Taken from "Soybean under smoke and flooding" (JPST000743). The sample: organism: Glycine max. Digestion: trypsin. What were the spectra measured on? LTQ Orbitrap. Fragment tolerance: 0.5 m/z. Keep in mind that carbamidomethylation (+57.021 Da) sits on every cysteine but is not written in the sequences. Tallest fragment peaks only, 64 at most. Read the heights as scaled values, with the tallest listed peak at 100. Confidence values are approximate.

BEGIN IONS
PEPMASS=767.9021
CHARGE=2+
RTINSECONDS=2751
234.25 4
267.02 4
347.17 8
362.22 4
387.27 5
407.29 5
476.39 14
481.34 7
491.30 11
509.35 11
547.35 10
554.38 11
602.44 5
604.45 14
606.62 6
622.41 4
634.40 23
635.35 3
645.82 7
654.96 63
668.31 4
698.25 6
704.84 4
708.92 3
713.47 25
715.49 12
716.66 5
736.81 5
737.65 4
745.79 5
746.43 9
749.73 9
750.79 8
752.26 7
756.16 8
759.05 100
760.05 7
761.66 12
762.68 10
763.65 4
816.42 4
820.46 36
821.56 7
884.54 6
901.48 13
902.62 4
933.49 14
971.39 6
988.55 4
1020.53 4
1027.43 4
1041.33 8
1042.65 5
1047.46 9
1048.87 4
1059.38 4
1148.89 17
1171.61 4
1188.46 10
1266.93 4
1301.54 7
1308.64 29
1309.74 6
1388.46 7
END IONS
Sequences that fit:
1) ILCTNLWSAELSK (about even, 50%)
2) IICTNLWSAELSK (about even, 50%)
I/L variants: identical fragment masses.
Precursor neutral mass: 1533.790 Da
Fragment matches (best match): y_2 at 234.25 | y_3 at 347.17 | y_4 at 476.39 | y_5 at 547.35 | y_6 at 634.40 | y_7 at 820.46 | y_8 at 933.49 | y_9 at 1047.46 | y_11 at 1308.64 | y_11 2+ at 654.96 | b_3 at 387.27 | b_5 at 602.44 | b_6 at 715.49 | b_7 at 901.48 | b_8 at 988.55 | b_10 at 1188.46 | b_11 at 1301.54 | b_7-NH3 at 884.54 | b_9-NH3 at 1042.65 | b_10-NH3 at 1171.61 | precursor-H2O 2+ at 759.05 | y_6 isotope at 635.35 | b_6 isotope at 716.66 | y_7 isotope at 821.56 | b_7 isotope at 902.62 | y_11 isotope at 1309.74